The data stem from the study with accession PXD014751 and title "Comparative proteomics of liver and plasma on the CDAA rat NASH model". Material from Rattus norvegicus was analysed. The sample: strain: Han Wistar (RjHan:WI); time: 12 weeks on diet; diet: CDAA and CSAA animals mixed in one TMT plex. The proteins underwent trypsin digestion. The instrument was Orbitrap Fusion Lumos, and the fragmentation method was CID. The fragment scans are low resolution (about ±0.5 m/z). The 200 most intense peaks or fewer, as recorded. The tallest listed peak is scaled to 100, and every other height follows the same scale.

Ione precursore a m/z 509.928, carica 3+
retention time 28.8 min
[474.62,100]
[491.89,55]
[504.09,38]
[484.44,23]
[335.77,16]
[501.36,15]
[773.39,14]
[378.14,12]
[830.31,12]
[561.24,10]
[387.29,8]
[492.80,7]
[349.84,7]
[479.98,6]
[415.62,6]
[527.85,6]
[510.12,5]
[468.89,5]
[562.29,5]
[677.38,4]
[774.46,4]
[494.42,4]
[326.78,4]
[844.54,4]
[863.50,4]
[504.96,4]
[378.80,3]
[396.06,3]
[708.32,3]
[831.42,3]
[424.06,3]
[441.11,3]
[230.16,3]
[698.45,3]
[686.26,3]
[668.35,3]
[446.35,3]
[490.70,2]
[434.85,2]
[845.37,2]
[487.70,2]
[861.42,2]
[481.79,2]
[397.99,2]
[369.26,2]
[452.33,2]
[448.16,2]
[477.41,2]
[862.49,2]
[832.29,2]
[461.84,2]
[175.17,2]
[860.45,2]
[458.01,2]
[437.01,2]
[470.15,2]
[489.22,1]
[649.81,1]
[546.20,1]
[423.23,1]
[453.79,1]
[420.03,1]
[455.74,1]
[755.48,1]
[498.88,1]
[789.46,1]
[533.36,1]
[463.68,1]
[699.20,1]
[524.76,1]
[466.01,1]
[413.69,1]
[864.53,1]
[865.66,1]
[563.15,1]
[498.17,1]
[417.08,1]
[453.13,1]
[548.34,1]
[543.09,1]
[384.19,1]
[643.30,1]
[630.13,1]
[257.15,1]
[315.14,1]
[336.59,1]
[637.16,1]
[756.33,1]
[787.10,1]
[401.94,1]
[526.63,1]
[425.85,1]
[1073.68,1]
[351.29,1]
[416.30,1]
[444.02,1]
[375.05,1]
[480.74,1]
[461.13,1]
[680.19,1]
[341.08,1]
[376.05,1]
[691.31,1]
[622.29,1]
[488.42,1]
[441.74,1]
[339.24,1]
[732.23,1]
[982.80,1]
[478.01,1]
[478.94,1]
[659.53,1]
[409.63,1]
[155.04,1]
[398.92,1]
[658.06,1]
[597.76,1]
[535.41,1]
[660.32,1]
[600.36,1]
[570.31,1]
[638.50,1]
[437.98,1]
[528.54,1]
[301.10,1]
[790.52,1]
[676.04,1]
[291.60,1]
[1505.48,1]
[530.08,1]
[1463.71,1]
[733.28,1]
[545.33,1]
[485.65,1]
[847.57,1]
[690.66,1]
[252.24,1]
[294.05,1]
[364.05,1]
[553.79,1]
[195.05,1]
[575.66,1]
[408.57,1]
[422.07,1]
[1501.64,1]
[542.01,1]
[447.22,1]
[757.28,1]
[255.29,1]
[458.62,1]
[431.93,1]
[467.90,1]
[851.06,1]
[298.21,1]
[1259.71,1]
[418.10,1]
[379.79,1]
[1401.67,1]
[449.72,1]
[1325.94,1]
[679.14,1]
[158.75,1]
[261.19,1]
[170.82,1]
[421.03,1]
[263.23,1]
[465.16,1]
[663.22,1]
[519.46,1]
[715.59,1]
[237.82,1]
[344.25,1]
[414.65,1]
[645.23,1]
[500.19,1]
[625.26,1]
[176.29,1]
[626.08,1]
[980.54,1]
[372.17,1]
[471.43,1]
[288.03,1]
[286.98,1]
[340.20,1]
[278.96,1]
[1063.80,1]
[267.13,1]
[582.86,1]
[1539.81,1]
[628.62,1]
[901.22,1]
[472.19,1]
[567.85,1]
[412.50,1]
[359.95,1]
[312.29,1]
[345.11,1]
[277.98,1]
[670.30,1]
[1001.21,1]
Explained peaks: 773.39 (y8); 387.29 (y8²⁺); 830.31 (y9 +G); 415.62 (y9²⁺); 484.44 (y10²⁺ +H); 424.06 (b2 +(+229.16)-HG); 561.24 (b3 +H); 698.45 (b4 +H); 349.84 (b4²⁺); 490.70 (b8²⁺); 677.38 (b12²⁺); 668.35 (b12-H2O²⁺); 396.06 (a2); 378.14 (b5²⁺ or y8-H2O²⁺); 504.09 (prec-H2O³⁺); 774.46 (y8 iso1); 831.42 (y9 iso1)
Likeliest peptide: (+229.16)-HGHHGPGAQSASR
ID confidence: 98%
Not ruled out: none
PTMs: a TMT 6/10/11-plex tag on the N-terminus
Formula: C60[13C]4H99N24[15N]O19
Share of listed intensity explained: 28%
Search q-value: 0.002
Order not shown by the fragments: H1-G2, P6-A8, Q9-S12